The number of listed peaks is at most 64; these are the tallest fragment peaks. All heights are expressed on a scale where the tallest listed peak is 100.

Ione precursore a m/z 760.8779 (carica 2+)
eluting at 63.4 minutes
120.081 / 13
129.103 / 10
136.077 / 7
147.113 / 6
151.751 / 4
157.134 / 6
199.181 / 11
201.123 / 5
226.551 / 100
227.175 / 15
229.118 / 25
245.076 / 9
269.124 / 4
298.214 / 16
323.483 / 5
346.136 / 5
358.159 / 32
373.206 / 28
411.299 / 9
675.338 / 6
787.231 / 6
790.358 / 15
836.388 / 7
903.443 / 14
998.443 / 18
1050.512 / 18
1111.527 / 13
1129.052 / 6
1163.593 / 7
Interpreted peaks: y1 at 147.113 | y3 at 373.206 | y7 at 790.358 | y8 at 903.443 | y9 at 1050.512 | y10 at 1163.593 | b2 at 229.118 | b3 at 358.159 | y1-18 at 129.103 | a2 at 201.123 | internal DE at 245.076 | Imm-F at 120.081
Plausible peptides:
  IDELFLDNSTPEK: almost certain
PTMs: none
Elemental formula: C67H105N15O25
Explained intensity: 44%
Bond coverage: 7 of 12
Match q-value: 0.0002
Measured neutral mass: 1519.741 Da

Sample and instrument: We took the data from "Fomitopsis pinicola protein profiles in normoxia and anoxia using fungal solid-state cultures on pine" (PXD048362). organism=Fomitopsis pinicola. Protease for the digest: trypsin. Acquisition instrument: Orbitrap Exploris 480.